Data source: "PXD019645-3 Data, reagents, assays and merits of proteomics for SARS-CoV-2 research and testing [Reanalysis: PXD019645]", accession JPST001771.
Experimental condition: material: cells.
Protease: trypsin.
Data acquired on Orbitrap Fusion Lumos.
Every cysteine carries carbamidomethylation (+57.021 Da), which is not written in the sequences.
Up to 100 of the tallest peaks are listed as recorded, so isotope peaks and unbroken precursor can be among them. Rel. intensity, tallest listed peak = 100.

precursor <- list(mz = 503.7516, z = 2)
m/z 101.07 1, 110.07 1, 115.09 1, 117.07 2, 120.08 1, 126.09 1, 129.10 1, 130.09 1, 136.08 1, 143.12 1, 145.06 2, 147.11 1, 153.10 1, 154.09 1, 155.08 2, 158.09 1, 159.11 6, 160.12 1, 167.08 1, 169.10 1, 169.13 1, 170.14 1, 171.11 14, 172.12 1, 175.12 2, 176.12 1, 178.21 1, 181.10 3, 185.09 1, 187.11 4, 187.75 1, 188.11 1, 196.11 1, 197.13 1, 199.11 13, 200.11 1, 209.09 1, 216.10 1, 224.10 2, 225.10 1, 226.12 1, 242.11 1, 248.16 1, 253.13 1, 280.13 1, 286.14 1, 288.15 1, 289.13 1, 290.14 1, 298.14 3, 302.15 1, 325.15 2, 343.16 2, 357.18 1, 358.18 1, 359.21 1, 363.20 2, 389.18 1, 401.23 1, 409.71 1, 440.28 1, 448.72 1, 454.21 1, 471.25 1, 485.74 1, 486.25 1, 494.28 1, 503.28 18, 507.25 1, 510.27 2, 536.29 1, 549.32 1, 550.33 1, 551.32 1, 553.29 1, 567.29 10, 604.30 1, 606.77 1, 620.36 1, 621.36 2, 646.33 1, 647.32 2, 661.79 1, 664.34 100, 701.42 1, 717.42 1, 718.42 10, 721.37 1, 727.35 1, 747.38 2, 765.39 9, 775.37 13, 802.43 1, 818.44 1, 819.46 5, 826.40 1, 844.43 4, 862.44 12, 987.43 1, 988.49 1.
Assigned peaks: 117.07 -> a2, 120.08 -> imm(F), 145.06 -> b2, 155.08 -> int. PG, 158.09 -> y1-NH3, 167.08 -> int. SP-H2O, 171.11 -> int. PT-CO, 172.12 -> int. PT-CO M+1, 175.12 -> y1, 176.12 -> y1 M+1, 181.10 -> int. PT-H2O, 185.09 -> int. SP, 199.11 -> int. PT, 200.11 -> int. PT M+1, 224.10 -> b3-H2O, 242.11 -> b3, 286.14 -> int. SPT, 302.15 -> int. PGF, 325.15 -> b4-H2O, 343.16 -> b4, 363.20 -> y3, 389.18 -> int. PGFS, 510.27 -> y4, 567.29 -> y5, 646.33 -> y6-H2O, 647.32 -> y6-NH3, 664.34 -> y6, 747.38 -> y7-H2O, 765.39 -> y7, 844.43 -> y8-H2O, 862.44 -> y8
Proposed peptide: GSPTPGFSTR
Estimated probability: 99%
Calculated monoisotopic mass: 1005.4880 Da | Matched intensity: 67% | Bond coverage: 7 of 9 | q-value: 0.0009